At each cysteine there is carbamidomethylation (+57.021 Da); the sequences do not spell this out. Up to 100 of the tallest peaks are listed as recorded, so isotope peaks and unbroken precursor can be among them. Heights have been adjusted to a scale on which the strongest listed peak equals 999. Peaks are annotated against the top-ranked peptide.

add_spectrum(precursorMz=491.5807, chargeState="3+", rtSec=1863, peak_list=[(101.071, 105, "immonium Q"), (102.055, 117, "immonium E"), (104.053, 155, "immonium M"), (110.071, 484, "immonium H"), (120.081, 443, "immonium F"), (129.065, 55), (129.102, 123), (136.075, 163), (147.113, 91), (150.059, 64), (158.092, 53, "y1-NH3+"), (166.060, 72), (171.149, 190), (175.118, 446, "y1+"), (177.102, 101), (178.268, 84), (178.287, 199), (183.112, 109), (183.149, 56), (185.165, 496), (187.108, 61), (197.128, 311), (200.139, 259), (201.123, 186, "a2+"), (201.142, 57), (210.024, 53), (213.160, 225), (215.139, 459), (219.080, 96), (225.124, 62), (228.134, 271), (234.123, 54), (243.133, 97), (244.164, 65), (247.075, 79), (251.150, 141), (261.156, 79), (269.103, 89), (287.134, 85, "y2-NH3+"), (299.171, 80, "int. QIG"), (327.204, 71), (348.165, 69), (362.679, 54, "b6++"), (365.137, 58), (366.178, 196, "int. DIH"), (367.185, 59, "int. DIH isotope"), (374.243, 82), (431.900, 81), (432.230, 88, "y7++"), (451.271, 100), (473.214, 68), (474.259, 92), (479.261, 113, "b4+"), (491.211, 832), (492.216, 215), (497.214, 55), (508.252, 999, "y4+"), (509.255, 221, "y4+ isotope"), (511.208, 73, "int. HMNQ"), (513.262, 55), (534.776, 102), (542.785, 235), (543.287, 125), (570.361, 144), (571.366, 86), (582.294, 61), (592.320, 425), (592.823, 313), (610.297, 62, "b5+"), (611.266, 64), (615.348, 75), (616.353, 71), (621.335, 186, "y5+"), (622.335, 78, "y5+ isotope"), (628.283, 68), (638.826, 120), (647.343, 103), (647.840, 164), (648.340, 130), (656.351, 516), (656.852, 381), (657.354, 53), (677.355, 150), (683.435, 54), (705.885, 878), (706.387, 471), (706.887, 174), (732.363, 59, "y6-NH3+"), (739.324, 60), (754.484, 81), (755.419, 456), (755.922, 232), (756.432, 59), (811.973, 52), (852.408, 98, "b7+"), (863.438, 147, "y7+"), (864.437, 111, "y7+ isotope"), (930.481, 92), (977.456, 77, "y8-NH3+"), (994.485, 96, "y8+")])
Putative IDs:
1. IDIHMNQIGFER [0.98]
Theoretical neutral mass: 1471.7242 Da
Precursor error: -2.7 ppm
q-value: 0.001
Protein match: Procollagen-lysine,2-oxoglutarate 5-dioxygenase 1 (PLOD1, Q02809)
Position in protein: 599-610
Protein's organism: Homo sapiens
Measured neutral mass: 1471.720 Da
Order taken from the database: I1-H4, G9-E11

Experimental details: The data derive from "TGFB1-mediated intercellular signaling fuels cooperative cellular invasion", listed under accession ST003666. Sample from Homo sapiens. Digested with trypsin. The instrument in this experiment was Thermo Orbitrap Fusion Lumos Tribrid; ions were fragmented by HCD.